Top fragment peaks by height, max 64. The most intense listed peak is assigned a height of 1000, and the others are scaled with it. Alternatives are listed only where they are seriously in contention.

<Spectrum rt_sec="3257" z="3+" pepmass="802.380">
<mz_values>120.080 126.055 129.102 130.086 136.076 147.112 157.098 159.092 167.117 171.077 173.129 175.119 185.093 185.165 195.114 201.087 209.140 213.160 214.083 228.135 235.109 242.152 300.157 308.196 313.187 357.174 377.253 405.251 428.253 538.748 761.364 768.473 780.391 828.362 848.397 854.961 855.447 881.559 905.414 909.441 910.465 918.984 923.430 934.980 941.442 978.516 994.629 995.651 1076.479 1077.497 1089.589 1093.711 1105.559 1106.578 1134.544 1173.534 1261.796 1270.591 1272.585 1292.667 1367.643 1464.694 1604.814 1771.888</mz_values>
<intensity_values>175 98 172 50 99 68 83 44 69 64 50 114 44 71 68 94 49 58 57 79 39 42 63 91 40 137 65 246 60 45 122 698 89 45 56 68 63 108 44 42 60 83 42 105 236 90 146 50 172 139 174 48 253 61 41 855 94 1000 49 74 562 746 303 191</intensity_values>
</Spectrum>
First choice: GSSMSSPPPLPPPPPMSPSWSER
Assignment confidence: very strong
Modified residues: none
Share of listed intensity explained: 54%
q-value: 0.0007
Protein: Isoform 2 of Synaptopodin (SYNPO, Q8N3V7-2)
Species: Homo sapiens
Peak assignments: y1 (175.119), y6 (761.364), y7 (848.397), y9 (1076.479), y9(2+) (538.748), y10 (1173.534), y11 (1270.591), y12 (1367.643), y13 (1464.694), y16 (1771.888), y17(2+) (934.980), b9 (828.362), b10 (941.442), y14-18(2+) (780.391), b3-18 (214.083), b10-18 (923.430), int. PP-28 (167.117), int. SP (185.093), int. PP (195.114), int. PPL (308.196), int. PPPL (405.251), immonium W (159.092)
Likely co-fragmented peptide: GVAEVLQDGDC[Carbamidomethyl]PAVLIPSKPLAR/3 at m/z 802.43, with b2 (157.098), b3 (228.135), y7 (768.473), y8 (881.559), y10 (1093.711), y12 (1261.796)

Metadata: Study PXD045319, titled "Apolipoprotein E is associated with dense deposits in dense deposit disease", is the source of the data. Source organism: Homo sapiens. Sample conditions: material: laser-microdissected glomeruli (FFPE kidney biopsy). Proteolytic enzyme: trypsin.